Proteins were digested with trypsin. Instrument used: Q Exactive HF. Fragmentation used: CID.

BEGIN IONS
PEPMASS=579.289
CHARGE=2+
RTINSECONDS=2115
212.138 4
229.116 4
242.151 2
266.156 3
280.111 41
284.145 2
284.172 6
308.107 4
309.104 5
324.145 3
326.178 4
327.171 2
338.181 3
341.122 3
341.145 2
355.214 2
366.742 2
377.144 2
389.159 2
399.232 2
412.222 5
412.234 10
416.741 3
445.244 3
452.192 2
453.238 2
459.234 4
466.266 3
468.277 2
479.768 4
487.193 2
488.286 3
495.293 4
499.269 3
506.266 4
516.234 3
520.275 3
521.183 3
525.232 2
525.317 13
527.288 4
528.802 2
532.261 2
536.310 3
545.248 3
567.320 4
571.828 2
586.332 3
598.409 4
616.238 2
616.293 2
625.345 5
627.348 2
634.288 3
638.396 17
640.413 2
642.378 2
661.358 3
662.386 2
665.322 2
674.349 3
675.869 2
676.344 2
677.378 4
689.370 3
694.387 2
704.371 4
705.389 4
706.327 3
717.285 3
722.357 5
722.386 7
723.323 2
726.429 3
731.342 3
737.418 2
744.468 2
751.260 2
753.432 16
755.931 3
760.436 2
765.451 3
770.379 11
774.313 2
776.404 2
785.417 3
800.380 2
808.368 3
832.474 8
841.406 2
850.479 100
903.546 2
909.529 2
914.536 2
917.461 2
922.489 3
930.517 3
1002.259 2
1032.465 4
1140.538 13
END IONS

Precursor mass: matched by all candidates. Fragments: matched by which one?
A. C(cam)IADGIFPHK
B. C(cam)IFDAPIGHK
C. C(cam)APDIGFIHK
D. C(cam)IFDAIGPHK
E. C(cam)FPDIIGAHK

E, that is, C(cam)FPDIIGAHK.

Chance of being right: 99%
Peaks accounted for: [(850.479, "y8"), (280.111, "a2"), (638.396, "y6"), (753.432, "y7"), (525.317, "y5"), (412.234, "y4"), (832.474, "y8-H2O"), (284.172, "y2"), (308.107, "b2"), (499.269, "y9++"), (338.181, "y3-NH3"), (416.741, "y8-H2O++"), (242.151, "internal IGA"), (355.214, "y3")]